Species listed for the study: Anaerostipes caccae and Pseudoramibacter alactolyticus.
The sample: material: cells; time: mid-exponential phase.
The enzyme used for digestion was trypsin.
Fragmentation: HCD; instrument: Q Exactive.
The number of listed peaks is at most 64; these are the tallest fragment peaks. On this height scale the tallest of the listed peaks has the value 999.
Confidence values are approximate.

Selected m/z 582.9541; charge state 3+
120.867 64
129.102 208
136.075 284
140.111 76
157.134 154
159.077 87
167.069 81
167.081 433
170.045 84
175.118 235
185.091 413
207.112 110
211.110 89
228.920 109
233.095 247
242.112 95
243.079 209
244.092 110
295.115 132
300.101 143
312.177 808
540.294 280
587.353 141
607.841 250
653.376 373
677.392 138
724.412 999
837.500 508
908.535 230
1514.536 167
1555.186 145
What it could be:
#1 EMGGETSFAIALLDHR: 0.90
Mods: none | Formula: C75H119N21O25S | Error: -0.1 ppm | Share of listed intensity explained: 56% | Cleavages seen: 7 of 15 | Source protein: DUF4446 family protein (ANACAC_02815, B0MH53) | Protein's organism: Anaerostipes caccae | Observed mass: 1745.840 Da | Residues the ladder does not order: E1-F8, L13-D14
Peak identities:
120.867 64 ?
129.102 208 ?
136.075 284 ?
140.111 76 ?
157.134 154 ?
159.077 87 ?
167.069 81 ?
167.081 433 ?
170.045 84 ?
175.118 235 y1
185.091 413 ?
207.112 110 ?
211.110 89 ?
228.920 109 ?
233.095 247 a2
242.112 95 ?
243.079 209 b2-18
244.092 110 internal GGE
295.115 132 ?
300.101 143 b3-18
312.177 808 y2
540.294 280 y4
587.353 141 ?
607.841 250 ?
653.376 373 y5
677.392 138 ?
724.412 999 y6
837.500 508 y7
908.535 230 y8
1514.536 167 ?
1555.186 145 ?